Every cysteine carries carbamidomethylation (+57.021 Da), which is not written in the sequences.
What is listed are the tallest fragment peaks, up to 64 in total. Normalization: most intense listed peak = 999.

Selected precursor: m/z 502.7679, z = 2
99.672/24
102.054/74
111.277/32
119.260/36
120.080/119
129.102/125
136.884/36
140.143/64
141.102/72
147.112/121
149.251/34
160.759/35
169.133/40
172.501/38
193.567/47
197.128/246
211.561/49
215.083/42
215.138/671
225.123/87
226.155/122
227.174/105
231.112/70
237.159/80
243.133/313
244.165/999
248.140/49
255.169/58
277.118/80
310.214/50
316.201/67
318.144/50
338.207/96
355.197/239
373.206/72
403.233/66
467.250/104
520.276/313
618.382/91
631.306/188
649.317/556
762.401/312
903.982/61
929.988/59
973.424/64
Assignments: 147.112 -> y1 +K; 244.165 -> y2 +P; 373.206 -> y3 +E; 520.276 -> y4 +F; 649.317 -> y5 +E; 762.401 -> y6 +I; 243.133 -> b2 +EL; 129.102 -> y1-18; 226.155 -> y2-18; 355.197 -> y3-18; 631.306 -> y5-18; 225.123 -> b2-18; 338.207 -> b3-18; 467.250 -> b4-18; 102.054 -> a1; 215.138 -> a2; 227.174 -> LI internal; 277.118 -> EF internal; 120.080 -> imm F
Matches:
1) ELIEFEPK, probability 99%
Chemical formula: C47H73N9O15
Calculated monoisotopic mass: 1003.5226 Da
Intensity explained: 75%
Bonds covered: 6 of 7
Source protein: VWFA domain-containing protein (Fjoh_0716, A5FM24)
Organism: Flavobacterium johnsoniae
Neutral mass: 1003.521 Da

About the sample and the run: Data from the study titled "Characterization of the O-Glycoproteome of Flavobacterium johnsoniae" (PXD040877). Organism: Flavobacterium johnsoniae UW101. Sample conditions: strain: UW101; extract: SDS-PAGE gel bands, trypsin digest. Proteins were subjected to digestion with trypsin. Tandem mass spectra were obtained on Orbitrap Fusion Lumos.